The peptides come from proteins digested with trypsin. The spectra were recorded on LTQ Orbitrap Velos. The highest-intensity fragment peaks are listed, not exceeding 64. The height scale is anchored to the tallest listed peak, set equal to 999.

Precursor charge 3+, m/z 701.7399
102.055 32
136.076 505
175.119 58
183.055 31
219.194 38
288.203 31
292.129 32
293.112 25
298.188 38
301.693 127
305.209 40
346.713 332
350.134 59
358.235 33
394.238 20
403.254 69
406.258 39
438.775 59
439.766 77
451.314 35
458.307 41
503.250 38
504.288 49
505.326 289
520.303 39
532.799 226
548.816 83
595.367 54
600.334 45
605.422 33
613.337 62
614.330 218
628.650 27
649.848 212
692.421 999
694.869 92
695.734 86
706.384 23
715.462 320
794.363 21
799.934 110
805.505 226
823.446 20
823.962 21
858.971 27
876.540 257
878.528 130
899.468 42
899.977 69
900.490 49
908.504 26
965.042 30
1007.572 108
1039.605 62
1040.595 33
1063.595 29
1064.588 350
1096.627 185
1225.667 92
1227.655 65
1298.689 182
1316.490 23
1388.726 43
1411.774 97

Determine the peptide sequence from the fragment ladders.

At charge 3+, a precursor m/z of 701.7399 gives a neutral mass of 2102.198 Da.

y ions: C-terminus first, starting mass water plus a proton (19.018):
y1 175.119: +156.101 = R
y2 288.203: +113.084 = L/I
y4 458.307: +170.104 = possibly A + V, or G + L/I
y5 595.367: +137.060 = H
y6 692.421: +97.054 = P
y7 805.505: +113.084 = L/I
y8 876.540: +71.035 = A
y9 1039.605: +163.065 = Y
y10 1096.627: +57.022 = G
y11 1225.667: +129.040 = E
y12 1388.726: +163.059 = Y
MH+ exceeds the last y ion by 714.48, corresponding to a stretch that the mass alone does not identify

b ladder (N-terminus first), start = proton (1.007):
b1 406.258: +405.251 = T with the terminal +304.21
b2 505.326: +99.068 = V
b4 715.462: +210.136 = possibly L/I + P
b5 878.528: +163.066 = Y
b6 1007.572: +129.044 = E
b7 1064.588: +57.016 = G
b8 1227.655: +163.067 = Y
b9 1298.689: +71.034 = A
b10 1411.774: +113.085 = L/I

So far the sequence reads (+304.21)-TV[210.136]YEGYALPH[170.104]LR, with masses in place of the unread parts. Leu and Ile weigh the same, so both are written L.

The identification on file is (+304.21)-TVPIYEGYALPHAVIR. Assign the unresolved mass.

PI accounts for the 210.136 gap (calc. 210.137).
AV accounts for the 170.104 gap (calc. 170.106).
Whole peptide: calculated 2102.183 Da, measured 2102.198.

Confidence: high, 99%
Interpreted peaks:
ion	m/z
imm. E	102.055
imm. Y	136.076
y1	175.119
y2	288.203
int GYA	292.129
int YE	293.112
y5²⁺	298.188
y6²⁺	346.713
int YEG	350.134
y7²⁺	403.254
b1	406.258
y8²⁺	438.775
y4	458.307
int PIYE	503.250
b2	505.326
y9²⁺	520.303
y10²⁺	548.816
y5	595.367
y11²⁺	613.337
y6	692.421
y12²⁺	694.869
precursor-H2O³⁺	695.734
b4	715.462
y14²⁺	799.934
y7	805.505
b12²⁺	823.446
b13²⁺	858.971
y8	876.540
b5	878.528
b14²⁺	908.504
b15²⁺	965.042
b6	1007.572
y9	1039.605
b7	1064.588
y10	1096.627
y11	1225.667
b8	1227.655
b9	1298.689
y12	1388.726
b10	1411.774